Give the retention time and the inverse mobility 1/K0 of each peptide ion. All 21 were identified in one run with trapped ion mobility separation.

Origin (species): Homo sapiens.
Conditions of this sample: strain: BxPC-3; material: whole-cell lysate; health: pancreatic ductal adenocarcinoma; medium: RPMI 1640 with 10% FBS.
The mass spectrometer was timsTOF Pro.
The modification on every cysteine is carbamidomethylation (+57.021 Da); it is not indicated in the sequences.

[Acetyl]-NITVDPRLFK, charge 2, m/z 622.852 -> 1/K0 0.951, RT 34.8 min
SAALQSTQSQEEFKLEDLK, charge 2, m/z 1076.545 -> 1/K0 1.273, RT 32.4 min
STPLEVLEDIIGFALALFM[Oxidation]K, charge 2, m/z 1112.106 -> 1/K0 1.385, RT 59.0 min
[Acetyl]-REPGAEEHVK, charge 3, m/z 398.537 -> 1/K0 0.718, RT 12.6 min
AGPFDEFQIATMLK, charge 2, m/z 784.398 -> 1/K0 1.061, RT 52.6 min
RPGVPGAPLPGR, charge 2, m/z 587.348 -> 1/K0 0.898, RT 21.1 min
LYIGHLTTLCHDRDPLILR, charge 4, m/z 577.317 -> 1/K0 0.886, RT 36.4 min
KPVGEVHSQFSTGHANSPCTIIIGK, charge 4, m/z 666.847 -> 1/K0 0.947, RT 25.5 min
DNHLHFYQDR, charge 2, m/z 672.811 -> 1/K0 0.957, RT 19.2 min
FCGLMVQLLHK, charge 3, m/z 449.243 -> 1/K0 0.784, RT 39.2 min
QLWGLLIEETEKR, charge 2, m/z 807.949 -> 1/K0 1.126, RT 43.3 min
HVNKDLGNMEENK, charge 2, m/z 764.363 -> 1/K0 1.013, RT 13.1 min
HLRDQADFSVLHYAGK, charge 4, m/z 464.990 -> 1/K0 0.799, RT 26.5 min
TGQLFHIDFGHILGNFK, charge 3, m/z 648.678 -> 1/K0 0.916, RT 49.8 min
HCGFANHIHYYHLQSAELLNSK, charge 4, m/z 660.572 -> 1/K0 0.922, RT 28.5 min
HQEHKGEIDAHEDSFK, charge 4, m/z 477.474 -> 1/K0 0.817, RT 12.6 min
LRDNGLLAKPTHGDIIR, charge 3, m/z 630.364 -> 1/K0 0.919, RT 23.3 min
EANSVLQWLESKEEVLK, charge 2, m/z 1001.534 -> 1/K0 1.269, RT 48.6 min
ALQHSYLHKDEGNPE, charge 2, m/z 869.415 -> 1/K0 1.072, RT 14.9 min
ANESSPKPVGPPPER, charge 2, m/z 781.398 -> 1/K0 1.026, RT 15.3 min
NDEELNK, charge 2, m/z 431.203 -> 1/K0 0.748, RT 3.8 min